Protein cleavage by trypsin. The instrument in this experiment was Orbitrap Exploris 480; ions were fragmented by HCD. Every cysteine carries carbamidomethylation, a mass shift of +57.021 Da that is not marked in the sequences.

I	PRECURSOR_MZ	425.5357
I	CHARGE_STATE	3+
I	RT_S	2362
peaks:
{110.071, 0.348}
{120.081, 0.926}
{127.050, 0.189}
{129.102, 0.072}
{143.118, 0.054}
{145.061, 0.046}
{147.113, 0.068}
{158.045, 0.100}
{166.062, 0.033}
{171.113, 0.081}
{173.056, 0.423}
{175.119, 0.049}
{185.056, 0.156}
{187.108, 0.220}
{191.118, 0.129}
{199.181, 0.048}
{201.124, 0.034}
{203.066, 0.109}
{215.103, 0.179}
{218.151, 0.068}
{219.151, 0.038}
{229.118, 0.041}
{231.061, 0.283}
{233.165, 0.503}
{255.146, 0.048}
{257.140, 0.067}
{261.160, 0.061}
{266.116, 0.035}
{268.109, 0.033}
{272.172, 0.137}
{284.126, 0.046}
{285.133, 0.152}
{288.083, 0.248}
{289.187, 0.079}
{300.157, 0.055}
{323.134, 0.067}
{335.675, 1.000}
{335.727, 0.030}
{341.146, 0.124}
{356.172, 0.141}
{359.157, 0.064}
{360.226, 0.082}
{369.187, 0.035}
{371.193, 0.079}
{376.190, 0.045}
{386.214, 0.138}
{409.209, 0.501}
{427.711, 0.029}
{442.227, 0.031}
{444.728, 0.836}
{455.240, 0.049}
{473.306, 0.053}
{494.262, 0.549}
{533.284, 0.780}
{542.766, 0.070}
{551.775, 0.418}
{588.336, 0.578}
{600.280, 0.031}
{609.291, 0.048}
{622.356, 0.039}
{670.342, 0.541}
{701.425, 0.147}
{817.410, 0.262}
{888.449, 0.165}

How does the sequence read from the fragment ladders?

The precursor ion (m/z 425.5357, charge 3+) has a neutral mass of 1273.585 Da.

y ladder as read from the C-terminus, with water plus a proton (19.018) as the base:
y1 175.119: +156.101 = R
y2 272.172: +97.053 = P
y3 386.214: +114.042 = N
y4 533.284: +147.070 = F
y5 670.342: +137.058 = H
y6 817.410: +147.068 = F
y7 888.449: +71.039 = A
Step from the final y ion to the whole peptide (MH+): 386.14 = an unresolved gap

b series from the N-terminal end, starting value H+ (1.007):
b2 173.056: +172.049 = possibly D + G (order not shown)
b3 288.083: +115.027 = D

Given the precursor mass, the b ion at 288.083 and the y ion at 888.449 break bonds that are 99.07 apart: V

From these steps alone: <172.049>DVAFHFNPR.

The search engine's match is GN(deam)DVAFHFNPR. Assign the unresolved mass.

The gap of 172.049 is GN(deam), calculated 172.048.
Whole peptide: calculated 1273.584 Da, measured 1273.585.

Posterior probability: 99%
Matched peaks: y1 at 175.119, y2 at 272.172, y3 at 386.214, y4 at 533.284, y5 at 670.342, y5 2+ at 335.675, y6 at 817.410, y6 2+ at 409.209, y7 at 888.449, y7 2+ at 444.728, y8 2+ at 494.262, y9 2+ at 551.775, y10 2+ at 609.291, b2 at 173.056, b3 at 288.083, y2-NH3 at 255.146, y3-NH3 at 369.187, y9-H2O 2+ at 542.766, y10-H2O 2+ at 600.280, a2 at 145.061, internal-VA-CO at 143.118, internal-VA at 171.113, internal-DV-CO at 187.108, internal-N(deam)D-CO at 203.066, internal-DV at 215.103, internal-N(deam)D at 231.061, internal-FH-CO at 257.140, internal-FH at 285.133, internal-AFH at 356.172, internal-VAFH at 455.240, H immonium at 110.071, F immonium at 120.081